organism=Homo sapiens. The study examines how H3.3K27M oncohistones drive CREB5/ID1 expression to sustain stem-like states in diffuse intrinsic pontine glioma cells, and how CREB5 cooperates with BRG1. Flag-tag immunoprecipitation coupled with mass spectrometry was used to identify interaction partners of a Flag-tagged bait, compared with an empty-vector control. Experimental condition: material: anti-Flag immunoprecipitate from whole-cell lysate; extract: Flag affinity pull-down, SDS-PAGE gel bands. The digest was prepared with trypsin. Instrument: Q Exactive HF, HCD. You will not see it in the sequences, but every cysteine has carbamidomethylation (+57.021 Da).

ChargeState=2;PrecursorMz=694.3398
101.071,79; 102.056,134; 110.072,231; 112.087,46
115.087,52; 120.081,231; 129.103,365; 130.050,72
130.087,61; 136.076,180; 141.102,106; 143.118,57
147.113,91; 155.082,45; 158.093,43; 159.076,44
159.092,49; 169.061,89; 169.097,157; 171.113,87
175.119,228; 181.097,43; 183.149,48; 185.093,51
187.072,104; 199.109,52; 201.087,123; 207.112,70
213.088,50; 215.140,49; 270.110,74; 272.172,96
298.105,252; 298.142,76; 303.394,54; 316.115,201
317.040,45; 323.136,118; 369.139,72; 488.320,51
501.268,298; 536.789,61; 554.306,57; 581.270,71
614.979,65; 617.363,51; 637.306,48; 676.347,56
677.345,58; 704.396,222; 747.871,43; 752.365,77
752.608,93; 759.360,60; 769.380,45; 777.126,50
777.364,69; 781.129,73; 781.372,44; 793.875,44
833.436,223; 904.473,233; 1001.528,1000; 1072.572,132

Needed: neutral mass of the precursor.
1386.665 Da, found by subtracting 1.00728 from the m/z and multiplying the difference by 2.

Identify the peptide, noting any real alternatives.
EGEAPAESESLLR 0.99

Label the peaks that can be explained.
mz,ion
102.056,a1+
112.087,immonium R-NH3
141.102,int(AP-CO)
158.093,y1-NH3+
159.076,a2+
169.061,b2-H2O+
169.097,int(AP)
175.119,y1+
187.072,b2+
201.087,int(EA)
298.105,b3-H2O+
298.142,int(EAP)
316.115,b3+
369.139,b4-H2O+
488.320,y4+
501.268,y9++
536.789,y10++
617.363,y5+
704.396,y6+
833.436,y7+
904.473,y8+
1001.528,y9+
1072.572,y10+

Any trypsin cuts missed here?
Zero.